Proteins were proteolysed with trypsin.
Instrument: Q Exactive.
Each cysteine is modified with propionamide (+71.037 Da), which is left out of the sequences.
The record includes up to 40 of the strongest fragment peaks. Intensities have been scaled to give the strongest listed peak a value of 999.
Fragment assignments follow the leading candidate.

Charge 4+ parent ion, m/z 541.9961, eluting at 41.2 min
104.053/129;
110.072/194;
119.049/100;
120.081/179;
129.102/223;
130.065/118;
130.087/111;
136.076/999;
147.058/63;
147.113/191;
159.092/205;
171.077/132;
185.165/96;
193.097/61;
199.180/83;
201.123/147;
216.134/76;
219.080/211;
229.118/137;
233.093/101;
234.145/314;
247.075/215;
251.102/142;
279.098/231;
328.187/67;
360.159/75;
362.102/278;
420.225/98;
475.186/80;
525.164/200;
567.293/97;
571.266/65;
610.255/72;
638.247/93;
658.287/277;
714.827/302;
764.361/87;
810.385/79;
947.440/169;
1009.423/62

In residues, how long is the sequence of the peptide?
Residue count: 17.

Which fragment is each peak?
147.113 y(1)
234.145 y(2)
420.225 y(3)
567.293 y(4)
810.385 y(6)
947.440 y(7)
571.266 y(9)++
658.287 y(10)++
714.827 y(11)++
764.361 y(12)++
279.098 b(2)
525.164 b(4)
638.247 b(5)
129.102 y(1)-H2O
130.087 y(1)-NH3
216.134 y(2)-H2O
251.102 a(2)
610.255 a(5)
201.123 DL-CO internal
219.080 DM-CO internal
229.118 DL internal
247.075 DM internal
328.187 DLV internal
360.159 MDL internal
362.102 DMD internal
475.186 DMDL internal
104.053 imm M
110.072 imm H
120.081 imm F
136.076 imm Y
159.092 imm W

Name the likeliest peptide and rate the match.
YDMDLVLCGHHQDFWSK
Est. probability: 99%

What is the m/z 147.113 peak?
For m/z 147.113, the assignment is y(1): the last residue (K), charge 1+.

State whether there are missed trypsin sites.
No.